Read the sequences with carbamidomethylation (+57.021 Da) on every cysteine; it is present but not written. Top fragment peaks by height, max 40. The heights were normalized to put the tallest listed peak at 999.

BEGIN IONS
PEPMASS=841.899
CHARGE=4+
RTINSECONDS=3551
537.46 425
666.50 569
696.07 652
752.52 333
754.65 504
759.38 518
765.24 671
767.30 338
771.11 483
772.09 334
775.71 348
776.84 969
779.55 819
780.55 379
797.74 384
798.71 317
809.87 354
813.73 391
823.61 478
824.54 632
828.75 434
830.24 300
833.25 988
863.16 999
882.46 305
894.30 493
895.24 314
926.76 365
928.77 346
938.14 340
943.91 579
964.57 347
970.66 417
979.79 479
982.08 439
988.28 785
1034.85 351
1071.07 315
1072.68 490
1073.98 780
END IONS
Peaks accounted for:
537.46 → y4
666.50 → y5
779.55 → y6
780.55 → y6 iso1
894.30 → b15^2+
964.57 → y8
988.28 → b17^2+
Proposed peptide: ENQYFHVHGGIEFDISTPSIENALEDFQK
ID confidence: highly likely, 90%
Close rivals: none
PTMs: none
Molecular formula: C151H218N38O50
Theoretical neutral mass: 3363.5684 Da
Bond coverage: 6 of 28
Measured neutral mass: 3363.567 Da
Residues whose order the peaks leave open: E1-I15, S16-T17, P18-E21, N22-A23, D26-K29

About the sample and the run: Sample conditions: run type: standard; material: synthetic tryptic peptide pool. The mass spectrometer used was Orbitrap Fusion ETD, with CID as the fragmentation method. Fragments were measured at unit resolution, so match them within 0.5 m/z. The peptides are synthetic standards.